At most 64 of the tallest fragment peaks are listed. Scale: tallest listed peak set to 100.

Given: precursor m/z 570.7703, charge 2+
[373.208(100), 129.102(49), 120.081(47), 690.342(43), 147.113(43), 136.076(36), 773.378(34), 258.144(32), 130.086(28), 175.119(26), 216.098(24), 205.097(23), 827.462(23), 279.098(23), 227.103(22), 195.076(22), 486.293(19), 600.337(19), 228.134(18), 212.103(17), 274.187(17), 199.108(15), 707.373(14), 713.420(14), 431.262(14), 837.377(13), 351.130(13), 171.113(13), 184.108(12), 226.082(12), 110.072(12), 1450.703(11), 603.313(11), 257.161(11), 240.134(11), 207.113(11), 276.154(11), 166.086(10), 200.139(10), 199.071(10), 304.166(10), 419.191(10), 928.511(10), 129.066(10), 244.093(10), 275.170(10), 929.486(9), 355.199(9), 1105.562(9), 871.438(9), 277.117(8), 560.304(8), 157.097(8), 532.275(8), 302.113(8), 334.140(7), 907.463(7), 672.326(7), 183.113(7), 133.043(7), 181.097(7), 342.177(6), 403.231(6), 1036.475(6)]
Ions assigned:
y1 175.119
y2 274.187
y3 403.231
y4 532.275
y5 603.313
y6 690.342
y7 837.377
y7++ 419.191
b2 205.097
b3 304.166
y2-NH3 257.161
y6-H2O 672.326
y7-CH4SO 773.378
immonium F 120.081
ID: FGVM[Oxidation]SAEEVR, 0.99
PTMs: oxidation on M4
Error: -1.8 ppm
Share of listed intensity explained: 24%
Cleavages seen: 8 of 9
Stretches of unproven order: F1-G2

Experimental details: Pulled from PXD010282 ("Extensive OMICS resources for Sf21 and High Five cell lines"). Species in the dataset: Spodoptera frugiperda and Trichoplusia ni. The sample: strain: Sf21; material: cells; extract: tryptic peptides, high pH reversed-phase prefractionated; method: MaxQuant Andromeda peak list, HCD FTMS. Enzyme: trypsin. Processing: isotope clusters collapsed and converted to charge 1; other peaks left as measured.